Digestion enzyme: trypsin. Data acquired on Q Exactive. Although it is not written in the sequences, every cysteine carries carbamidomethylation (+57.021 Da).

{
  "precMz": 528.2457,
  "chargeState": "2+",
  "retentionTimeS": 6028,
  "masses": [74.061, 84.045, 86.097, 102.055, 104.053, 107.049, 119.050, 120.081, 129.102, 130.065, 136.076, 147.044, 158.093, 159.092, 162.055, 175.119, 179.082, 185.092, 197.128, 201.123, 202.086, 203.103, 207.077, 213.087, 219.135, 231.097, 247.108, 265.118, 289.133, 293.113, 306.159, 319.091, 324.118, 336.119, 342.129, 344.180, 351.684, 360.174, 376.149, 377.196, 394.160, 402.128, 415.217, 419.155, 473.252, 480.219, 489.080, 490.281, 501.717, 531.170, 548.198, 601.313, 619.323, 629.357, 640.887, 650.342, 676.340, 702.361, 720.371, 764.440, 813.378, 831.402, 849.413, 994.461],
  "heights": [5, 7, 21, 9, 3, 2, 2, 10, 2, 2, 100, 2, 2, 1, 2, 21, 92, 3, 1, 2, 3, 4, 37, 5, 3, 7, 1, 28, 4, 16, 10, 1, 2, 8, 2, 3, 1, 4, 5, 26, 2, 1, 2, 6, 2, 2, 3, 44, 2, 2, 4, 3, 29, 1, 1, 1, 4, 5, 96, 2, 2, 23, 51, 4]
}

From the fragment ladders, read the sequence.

In neutral form, the 2+ precursor at m/z 528.2457 has a mass of 1054.477 Da.

We read the y series from the C-terminus, starting from water plus a proton (19.018):
y1 175.119: +156.101 = R
y2 306.159: +131.040 = M
y3 377.196: +71.037 = A
y4 490.281: +113.085 = L/I
y5 619.323: +129.042 = E
y6 720.371: +101.048 = T
y7 849.413: +129.042 = E
Mass difference, last y ion to MH+: 206.07 = Y with the terminal +43.01

b-ion series, N-terminus onward, starting at 1.007 (a proton):
b1 207.077: +206.070 = Y with the terminal +43.01
b2 336.119: +129.042 = E

Matched to (carb)-YETELAMR, 1054.475 Da calc. The masses do not tell L from I, so that choice is not read from the ladders.

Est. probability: 90%
Annotated peaks:
y1 175.119
y2 306.159
y3 377.196
y4 490.281
y5 619.323
y6 720.371
y7 849.413
b1 207.077
b2 336.119
y1-NH3 158.093
y2-NH3 289.133
y3-NH3 360.174
y4-NH3 473.252
y5-H2O 601.313
y6-H2O 702.361
y6-H2O++ 351.684
y7-H2O 831.402
b3-H2O 419.155
b4-H2O 548.198
a1 179.082
internal ET-CO 203.103
internal ET-H2O 213.087
internal ET 231.097
internal TEL 344.180
internal TELA 415.217
immonium T 74.061
immonium E-H2O 84.045
immonium L/I 86.097
immonium E 102.055
immonium M 104.053
immonium Y 136.076